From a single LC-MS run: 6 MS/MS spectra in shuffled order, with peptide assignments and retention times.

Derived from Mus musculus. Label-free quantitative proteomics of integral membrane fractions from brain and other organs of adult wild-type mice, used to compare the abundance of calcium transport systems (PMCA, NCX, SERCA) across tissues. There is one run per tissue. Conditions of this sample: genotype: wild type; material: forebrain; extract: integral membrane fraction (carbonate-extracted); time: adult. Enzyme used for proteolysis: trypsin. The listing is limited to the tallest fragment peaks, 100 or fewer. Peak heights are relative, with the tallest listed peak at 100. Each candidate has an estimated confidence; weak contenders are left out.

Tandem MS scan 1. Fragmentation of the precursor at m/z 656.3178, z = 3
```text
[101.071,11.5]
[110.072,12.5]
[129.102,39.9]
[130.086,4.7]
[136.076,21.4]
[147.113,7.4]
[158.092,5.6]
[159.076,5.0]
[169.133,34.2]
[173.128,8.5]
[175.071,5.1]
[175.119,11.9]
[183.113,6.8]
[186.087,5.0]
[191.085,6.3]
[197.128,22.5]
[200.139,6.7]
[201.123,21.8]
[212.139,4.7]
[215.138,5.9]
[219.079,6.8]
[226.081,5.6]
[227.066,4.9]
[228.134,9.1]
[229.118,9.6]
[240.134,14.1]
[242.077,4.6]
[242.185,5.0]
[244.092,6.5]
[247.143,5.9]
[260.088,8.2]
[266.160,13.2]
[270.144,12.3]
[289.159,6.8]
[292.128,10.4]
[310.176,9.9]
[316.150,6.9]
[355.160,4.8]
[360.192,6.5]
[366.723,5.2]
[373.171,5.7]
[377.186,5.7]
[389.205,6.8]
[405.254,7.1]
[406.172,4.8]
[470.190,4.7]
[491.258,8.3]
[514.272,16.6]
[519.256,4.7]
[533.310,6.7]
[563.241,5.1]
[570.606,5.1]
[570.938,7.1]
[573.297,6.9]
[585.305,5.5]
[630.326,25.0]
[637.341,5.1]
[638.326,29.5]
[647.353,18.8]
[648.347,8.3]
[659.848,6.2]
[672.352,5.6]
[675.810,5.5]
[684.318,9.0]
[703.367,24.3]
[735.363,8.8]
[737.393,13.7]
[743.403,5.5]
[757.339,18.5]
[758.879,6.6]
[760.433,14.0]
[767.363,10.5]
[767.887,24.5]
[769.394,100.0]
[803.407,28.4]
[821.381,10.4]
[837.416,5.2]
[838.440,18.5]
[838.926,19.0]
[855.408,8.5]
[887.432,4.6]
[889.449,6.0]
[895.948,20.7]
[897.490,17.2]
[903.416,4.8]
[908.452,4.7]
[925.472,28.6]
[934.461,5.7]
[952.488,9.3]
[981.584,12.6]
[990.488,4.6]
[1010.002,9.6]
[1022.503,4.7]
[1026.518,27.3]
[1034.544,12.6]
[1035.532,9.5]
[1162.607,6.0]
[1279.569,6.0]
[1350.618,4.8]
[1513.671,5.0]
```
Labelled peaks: 147.11 = y1 +K; 310.18 = y2 +Y; 684.32 = y6; 821.38 = y7 +H; 934.46 = y8 +L; 1279.57 = y11 +DET; 1350.62 = y12 +A; 675.81 = y12 2+; 1513.67 = y13 +Y; 757.34 = y13 2+; 855.41 = y15 2+ +PV; 570.61 = y15 3+; 159.08 = b2 +AS; 803.41 = b8; 129.10 = y1-H2O; 130.09 = y1-NH3; 895.95 = y16-H2O 2+; 240.13 = b3-H2O; 110.07 = imm(H); 136.08 = imm(Y); 570.94 = y15 3+ 13C
Proposed sequence: ASVPVYADETLHSTGEYK
Assignment confidence: 99%
Could also be: none
Probably mixed in: KIYQNIQDGSLDLNAAESGVQHKPSAPQGGR, 5+, precursor 656.54. Ions: 175.12 = y1; 242.19 = b2; 289.16 = y3; 514.27 = y5; 533.31 = b4; 585.31 = y6; 647.35 = b5; 760.43 = b6; 769.39 = y8; 897.49 = y9; 1034.54 = y10; 1162.61 = y11
RT: 78.1 min

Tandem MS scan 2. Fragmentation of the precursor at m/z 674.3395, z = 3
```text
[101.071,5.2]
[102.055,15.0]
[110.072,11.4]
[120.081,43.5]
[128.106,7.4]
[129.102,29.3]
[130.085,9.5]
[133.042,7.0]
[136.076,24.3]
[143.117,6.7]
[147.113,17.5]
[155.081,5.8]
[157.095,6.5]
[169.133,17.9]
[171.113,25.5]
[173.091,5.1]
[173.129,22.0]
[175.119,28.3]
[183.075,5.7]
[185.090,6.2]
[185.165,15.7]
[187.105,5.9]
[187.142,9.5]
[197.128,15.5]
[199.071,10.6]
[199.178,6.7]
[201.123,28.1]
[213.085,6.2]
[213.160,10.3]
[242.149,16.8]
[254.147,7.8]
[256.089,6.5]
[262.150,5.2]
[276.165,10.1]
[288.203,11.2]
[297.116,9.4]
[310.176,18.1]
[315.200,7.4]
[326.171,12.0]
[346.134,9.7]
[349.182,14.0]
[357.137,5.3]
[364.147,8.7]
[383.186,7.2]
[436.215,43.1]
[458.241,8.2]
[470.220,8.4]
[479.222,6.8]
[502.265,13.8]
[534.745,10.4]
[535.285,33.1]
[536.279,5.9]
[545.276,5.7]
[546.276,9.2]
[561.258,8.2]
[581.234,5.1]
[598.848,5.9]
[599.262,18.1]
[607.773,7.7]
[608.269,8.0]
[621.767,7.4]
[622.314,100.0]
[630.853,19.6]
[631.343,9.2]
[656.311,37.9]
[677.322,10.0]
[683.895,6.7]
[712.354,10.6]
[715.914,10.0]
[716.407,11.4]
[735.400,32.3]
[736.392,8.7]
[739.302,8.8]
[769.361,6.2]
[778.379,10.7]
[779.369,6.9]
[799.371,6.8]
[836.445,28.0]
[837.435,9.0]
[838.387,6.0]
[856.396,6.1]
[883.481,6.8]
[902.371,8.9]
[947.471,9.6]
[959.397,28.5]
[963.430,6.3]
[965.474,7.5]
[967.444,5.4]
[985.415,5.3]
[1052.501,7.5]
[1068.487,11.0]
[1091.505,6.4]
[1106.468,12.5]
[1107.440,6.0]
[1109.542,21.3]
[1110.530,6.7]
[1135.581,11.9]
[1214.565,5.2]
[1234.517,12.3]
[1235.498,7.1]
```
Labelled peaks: 175.12 = y1 +R; 262.15 = y2 +S; 349.18 = y3 +S; 436.22 = y4 +S; 535.29 = y5 +V; 622.31 = y6 +S; 735.40 = y7 +L; 836.45 = y8 +T; 1109.54 = y11 +GSE; 201.12 = b2 +VT; 947.47 = y9-H2O; 173.13 = a2; 326.17 = int. PVE; 470.22 = int. PVEGS; 599.26 = int. PVEGSE; 102.06 = imm(E)
Proposed sequence: VTPVEGSEIGSETLSVSSSR
Assignment confidence: 99%
Could also be: none
RT: 84.2 min

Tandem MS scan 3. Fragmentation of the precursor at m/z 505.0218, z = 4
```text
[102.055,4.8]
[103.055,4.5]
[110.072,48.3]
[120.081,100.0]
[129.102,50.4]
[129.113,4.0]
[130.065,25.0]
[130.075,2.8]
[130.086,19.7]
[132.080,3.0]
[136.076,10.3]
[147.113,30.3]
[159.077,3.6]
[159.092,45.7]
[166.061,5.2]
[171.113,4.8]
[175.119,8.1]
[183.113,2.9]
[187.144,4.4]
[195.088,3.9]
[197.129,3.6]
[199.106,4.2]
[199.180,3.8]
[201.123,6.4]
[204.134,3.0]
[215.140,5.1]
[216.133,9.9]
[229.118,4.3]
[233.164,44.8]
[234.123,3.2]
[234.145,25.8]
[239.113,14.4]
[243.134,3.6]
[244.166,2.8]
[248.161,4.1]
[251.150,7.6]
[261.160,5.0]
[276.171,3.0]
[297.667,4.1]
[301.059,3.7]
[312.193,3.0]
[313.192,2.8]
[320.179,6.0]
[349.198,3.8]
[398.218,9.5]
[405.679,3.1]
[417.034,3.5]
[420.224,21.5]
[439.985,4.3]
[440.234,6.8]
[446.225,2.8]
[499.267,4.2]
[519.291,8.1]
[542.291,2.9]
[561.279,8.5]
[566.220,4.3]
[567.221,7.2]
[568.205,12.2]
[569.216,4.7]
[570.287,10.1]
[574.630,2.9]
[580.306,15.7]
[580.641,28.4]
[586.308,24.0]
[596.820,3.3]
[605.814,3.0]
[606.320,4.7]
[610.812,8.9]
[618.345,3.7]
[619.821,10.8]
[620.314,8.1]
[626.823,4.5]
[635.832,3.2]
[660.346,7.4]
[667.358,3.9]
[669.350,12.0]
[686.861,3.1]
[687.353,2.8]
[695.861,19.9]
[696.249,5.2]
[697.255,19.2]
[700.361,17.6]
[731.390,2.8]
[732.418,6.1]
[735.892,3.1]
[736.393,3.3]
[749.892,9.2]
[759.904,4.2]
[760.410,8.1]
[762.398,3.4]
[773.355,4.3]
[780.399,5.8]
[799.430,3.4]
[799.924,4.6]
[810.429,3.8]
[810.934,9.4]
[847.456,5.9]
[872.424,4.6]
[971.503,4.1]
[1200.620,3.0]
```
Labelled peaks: 147.11 = y1 +K; 234.15 = y2 +S; 420.22 = y3 +W; 519.29 = y4 +V; 695.86 = y11 2+; 759.90 = y12 2+ +K; 810.43 = y13 2+ +T; 586.31 = y14 3+ +H; 439.99 = y14 4+; 261.16 = b2 +FI; 398.22 = b3 +H; 499.27 = b4 +T; 635.83 = b10 2+; 700.36 = b11 2+ +E; 749.89 = b12 2+ +V; 799.43 = b13 2+ +V; 129.10 = y1-H2O; 130.09 = y1-NH3; 216.13 = y2-H2O; 686.86 = y11-H2O 2+; 233.16 = a2; 201.12 = int. EV-CO; 229.12 = int. EV; 239.11 = int. HT; 251.15 = int. IH; 773.36 = int. PNRFEE; 102.06 = imm(E); 110.07 = imm(H); 120.08 = imm(F); 129.11 = imm(R); 159.09 = imm(W); 440.23 = y14 4+ 13C; 799.92 = b13 2+ 13C
Proposed sequence: FIHTKPNRFEEVVWSK
Assignment confidence: 99%
Could also be: none
RT: 75.8 min

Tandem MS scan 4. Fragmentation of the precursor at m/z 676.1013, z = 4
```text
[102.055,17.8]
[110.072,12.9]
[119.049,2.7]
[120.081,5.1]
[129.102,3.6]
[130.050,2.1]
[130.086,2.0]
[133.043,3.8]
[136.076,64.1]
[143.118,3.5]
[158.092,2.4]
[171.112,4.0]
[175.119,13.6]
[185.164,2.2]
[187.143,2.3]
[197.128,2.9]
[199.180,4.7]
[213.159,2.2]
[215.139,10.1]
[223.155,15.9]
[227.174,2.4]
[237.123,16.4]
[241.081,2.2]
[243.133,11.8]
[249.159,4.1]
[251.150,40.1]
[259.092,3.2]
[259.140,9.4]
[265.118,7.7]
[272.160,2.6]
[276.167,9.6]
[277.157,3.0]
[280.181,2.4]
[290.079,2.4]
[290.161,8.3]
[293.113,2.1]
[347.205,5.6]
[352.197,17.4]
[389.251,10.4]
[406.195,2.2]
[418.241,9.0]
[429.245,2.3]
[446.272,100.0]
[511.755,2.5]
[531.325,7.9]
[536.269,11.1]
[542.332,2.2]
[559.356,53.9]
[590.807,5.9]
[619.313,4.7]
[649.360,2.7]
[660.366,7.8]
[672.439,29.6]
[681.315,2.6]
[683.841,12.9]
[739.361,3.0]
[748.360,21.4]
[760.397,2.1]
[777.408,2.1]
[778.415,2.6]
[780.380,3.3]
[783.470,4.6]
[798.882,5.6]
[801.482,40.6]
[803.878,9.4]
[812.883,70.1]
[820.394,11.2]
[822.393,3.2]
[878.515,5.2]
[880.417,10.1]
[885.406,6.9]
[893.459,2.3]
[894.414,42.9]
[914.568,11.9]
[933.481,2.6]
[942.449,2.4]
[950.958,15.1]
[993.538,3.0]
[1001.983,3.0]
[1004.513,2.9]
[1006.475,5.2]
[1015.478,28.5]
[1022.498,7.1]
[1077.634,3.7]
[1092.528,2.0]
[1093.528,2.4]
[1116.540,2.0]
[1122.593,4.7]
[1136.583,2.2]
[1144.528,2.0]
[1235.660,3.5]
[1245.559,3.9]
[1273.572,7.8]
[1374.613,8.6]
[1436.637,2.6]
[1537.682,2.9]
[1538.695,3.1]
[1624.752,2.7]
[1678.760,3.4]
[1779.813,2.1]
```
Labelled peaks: 175.12 = y1 +R; 276.17 = y2 +T; 389.25 = y3 +I; 446.27 = y4 +G; 559.36 = y5 +L; 280.18 = y5 2+; 672.44 = y6 +I; 801.48 = y7 +E; 914.57 = y8 +L; 1077.63 = y9 +Y; 251.15 = b2 +HL; 352.20 = b3 +T; 590.81 = b10 2+; 619.31 = b11 2+ +G; 683.84 = b12 2+ +E; 748.36 = b13 2+ +E; 1624.75 = b14 +E; 812.88 = b14 2+; 894.41 = b15 2+ +Y; 950.96 = b16 2+ +L; 1015.48 = b17 2+ +E; 158.09 = y1-NH3; 259.14 = y2-NH3; 429.25 = y4-NH3; 542.33 = y5-NH3; 783.47 = y7-H2O; 739.36 = b13-H2O 2+; 803.88 = b14-H2O 2+; 885.41 = b15-H2O 2+; 942.45 = b16-NH3 2+; 1006.48 = b17-H2O 2+; 223.16 = a2; 187.14 = int. LT-CO; 197.13 = int. LT-H2O; 199.18 = int. IL-CO; 215.14 = int. LT; 227.17 = int. IL; 241.08 = int. EE-H2O; 243.13 = int. LE; 249.16 = int. YL-CO; 259.09 = int. EE; 265.12 = int. EY-CO; 277.16 = int. YL; 293.11 = int. EY; 406.20 = int. EYL; 102.06 = imm(E); 110.07 = imm(H); 120.08 = imm(F); 136.08 = imm(Y)
Proposed sequence: HLTPLGREFEGEEEYLEILGITR
Assignment confidence: 99%
Could also be: none
Probably mixed in: VATLEQSYEALC(cam)ELAATR, 3+, precursor 675.67. Ions: 171.11 = b2; 272.16 = b3; 347.21 = y3; 418.24 = y4; 531.33 = y5; 660.37 = y6; 820.39 = y7; 933.48 = y8; 1004.51 = y9
RT: 134.2 min

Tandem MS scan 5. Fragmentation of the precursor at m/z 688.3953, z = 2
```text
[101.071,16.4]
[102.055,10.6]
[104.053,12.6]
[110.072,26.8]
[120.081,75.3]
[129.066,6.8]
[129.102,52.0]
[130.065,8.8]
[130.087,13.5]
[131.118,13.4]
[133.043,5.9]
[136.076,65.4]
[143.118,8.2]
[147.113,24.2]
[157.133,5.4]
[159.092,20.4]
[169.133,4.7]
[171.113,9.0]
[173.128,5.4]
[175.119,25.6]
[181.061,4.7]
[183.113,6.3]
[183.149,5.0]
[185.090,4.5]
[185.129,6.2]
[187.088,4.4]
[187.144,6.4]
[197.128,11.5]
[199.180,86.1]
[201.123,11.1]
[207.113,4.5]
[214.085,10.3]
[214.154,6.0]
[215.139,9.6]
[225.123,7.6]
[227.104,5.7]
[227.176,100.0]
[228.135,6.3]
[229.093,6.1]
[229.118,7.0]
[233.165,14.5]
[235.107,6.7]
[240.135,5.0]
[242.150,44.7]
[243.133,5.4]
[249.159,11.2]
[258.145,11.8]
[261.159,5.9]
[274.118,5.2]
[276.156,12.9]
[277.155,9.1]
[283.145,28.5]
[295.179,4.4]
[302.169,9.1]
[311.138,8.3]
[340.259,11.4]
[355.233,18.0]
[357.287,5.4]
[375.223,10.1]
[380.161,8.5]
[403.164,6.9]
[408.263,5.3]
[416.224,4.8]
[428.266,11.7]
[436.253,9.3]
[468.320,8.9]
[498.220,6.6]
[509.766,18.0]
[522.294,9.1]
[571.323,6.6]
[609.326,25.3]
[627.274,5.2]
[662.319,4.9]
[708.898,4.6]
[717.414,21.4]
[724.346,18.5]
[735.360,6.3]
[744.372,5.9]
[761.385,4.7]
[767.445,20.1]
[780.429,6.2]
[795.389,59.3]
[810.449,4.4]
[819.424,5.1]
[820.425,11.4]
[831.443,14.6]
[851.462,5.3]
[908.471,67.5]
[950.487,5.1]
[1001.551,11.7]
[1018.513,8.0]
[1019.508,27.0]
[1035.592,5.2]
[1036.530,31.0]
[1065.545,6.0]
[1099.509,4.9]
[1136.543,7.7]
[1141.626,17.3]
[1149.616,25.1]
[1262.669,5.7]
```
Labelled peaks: 147.11 = y1 +K; 276.16 = y2 +E; 375.22 = y3 +V; 522.29 = y4 +F; 609.33 = y5 +S; 724.35 = y6 +D; 795.39 = y7 +A; 908.47 = y8 +L; 1036.53 = y9 +Q; 1149.62 = y10 +I; 227.18 = b2 +LL; 340.26 = b3 +I; 468.32 = b4 +Q; 129.10 = y1-H2O; 130.09 = y1-NH3; 258.15 = y2-H2O; 1018.51 = y9-H2O; 1019.51 = y9-NH3; 509.77 = y9-H2O 2+; 199.18 = a2; 157.13 = int. LA-CO; 185.13 = int. LA; 201.12 = int. VE-CO; 207.11 = int. SF-CO; 214.15 = int. IQ-CO; 229.12 = int. VE; 235.11 = int. SF; 242.15 = int. IQ; 355.23 = int. LIQ; 101.07 = imm(Q); 102.06 = imm(E); 120.08 = imm(F)
Proposed sequence: LLIQLADSFVEK
Assignment confidence: 99%
Could also be: none
RT: 128.2 min

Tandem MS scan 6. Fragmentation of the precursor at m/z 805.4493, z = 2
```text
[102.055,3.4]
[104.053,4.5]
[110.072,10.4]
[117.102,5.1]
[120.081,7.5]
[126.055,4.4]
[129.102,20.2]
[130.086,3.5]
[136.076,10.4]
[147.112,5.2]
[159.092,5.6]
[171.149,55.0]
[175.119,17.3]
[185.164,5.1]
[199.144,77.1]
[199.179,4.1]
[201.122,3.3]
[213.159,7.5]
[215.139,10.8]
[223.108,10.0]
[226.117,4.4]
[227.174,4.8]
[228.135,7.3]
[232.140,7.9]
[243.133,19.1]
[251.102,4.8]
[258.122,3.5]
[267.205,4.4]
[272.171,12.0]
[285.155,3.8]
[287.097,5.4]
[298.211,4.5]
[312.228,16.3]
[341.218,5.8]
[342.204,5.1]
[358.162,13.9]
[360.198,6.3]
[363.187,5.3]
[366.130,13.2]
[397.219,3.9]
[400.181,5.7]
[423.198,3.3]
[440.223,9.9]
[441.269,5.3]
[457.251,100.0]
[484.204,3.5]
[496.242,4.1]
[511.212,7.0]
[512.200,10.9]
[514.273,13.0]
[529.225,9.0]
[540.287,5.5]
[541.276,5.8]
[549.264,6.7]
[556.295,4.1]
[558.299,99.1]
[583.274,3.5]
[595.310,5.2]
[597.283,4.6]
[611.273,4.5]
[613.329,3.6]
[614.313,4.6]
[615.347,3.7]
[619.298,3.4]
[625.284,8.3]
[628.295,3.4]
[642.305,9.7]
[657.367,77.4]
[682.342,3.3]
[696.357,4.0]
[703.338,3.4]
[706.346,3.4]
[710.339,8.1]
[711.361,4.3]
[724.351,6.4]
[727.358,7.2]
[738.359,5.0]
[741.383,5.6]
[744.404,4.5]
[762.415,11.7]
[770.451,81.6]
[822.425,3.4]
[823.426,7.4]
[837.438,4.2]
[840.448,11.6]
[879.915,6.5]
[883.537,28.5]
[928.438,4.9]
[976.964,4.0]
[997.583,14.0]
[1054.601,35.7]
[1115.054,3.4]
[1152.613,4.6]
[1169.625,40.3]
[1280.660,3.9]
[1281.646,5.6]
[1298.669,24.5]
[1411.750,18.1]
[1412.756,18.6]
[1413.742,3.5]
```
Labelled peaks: 175.12 = y1 +R; 232.14 = y2 +G; 360.20 = y4 +GA; 457.25 = y5 +P; 558.30 = y6 +T; 657.37 = y7 +V; 770.45 = y8 +L; 883.54 = y9 +L; 997.58 = y10 +N; 1054.60 = y11 +G; 1169.63 = y12 +D; 1298.67 = y13 +E; 1411.75 = y14 +L; 199.14 = b2 +VV; 312.23 = b3 +L; 441.27 = b4 +E; 556.30 = b5 +D; 727.36 = b7 +GN; 840.45 = b8 +L; 440.22 = y5-NH3; 540.29 = y6-H2O; 541.28 = y6-NH3; 1280.66 = y13-H2O; 1281.65 = y13-NH3; 595.31 = b6-H2O; 710.34 = b7-NH3; 823.43 = b8-NH3; 171.15 = a2; 185.16 = int. VL-CO; 199.18 = int. LL-CO; 201.12 = int. VT; 213.16 = int. VL; 215.14 = int. LE-CO; 226.12 = int. PGA; 227.17 = int. LL; 228.14 = int. NL; 243.13 = int. LE; 285.16 = int. GNL; 287.10 = int. DGN; 341.22 = int. NLL; 342.20 = int. VLE; 358.16 = int. LED; 400.18 = int. DGNL; 102.06 = imm(E); 1412.76 = y14 13C
Proposed sequence: VVLEDGNLLVTPGAGR
Assignment confidence: 99%
Could also be: none
RT: 97.7 min